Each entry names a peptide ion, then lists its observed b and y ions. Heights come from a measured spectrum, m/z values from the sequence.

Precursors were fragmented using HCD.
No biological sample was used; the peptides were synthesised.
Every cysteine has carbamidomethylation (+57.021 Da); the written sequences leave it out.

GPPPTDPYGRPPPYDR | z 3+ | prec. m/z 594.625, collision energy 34
#1 155.081 ... 317 b2
#2 175.119 ... 226 y1
#3 252.134 ... 39 b3
#4 479.249 ... 8 y8++
#5 609.307 ... 999 y10++
#6 666.820 ... 23 y11++
#7 717.344 ... 53 y12++
#8 744.367 ... 150 y6
#9 765.870 ... 415 y13++
#10 814.397 ... 685 y14++
#11 1217.606 ... 9 y10

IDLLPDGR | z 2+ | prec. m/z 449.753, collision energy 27
#1 175.119 ... 9 y1
#2 222.614 ... 57 y4++
#3 229.118 ... 316 b2
#4 232.140 ... 329 y2
#5 279.156 ... 8 y5++
#6 335.698 ... 2 y6++
#7 342.202 ... 452 b3
#8 347.167 ... 18 y3
#9 393.211 ... 2 y7++
#10 444.220 ... 999 y4
#11 455.286 ... 23 b4
#12 557.304 ... 248 y5
#13 670.388 ... 357 y6
#14 785.415 ... 258 y7

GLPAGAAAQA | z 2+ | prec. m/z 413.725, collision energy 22
#1 171.113 ... 588 b2
#2 218.114 ... 446 y2
#3 289.151 ... 180 y3
#4 467.261 ... 582 b6
#5 538.298 ... 364 b7
#6 609.336 ... 345 b8
#7 656.336 ... 999 y8
#8 737.394 ... 358 b9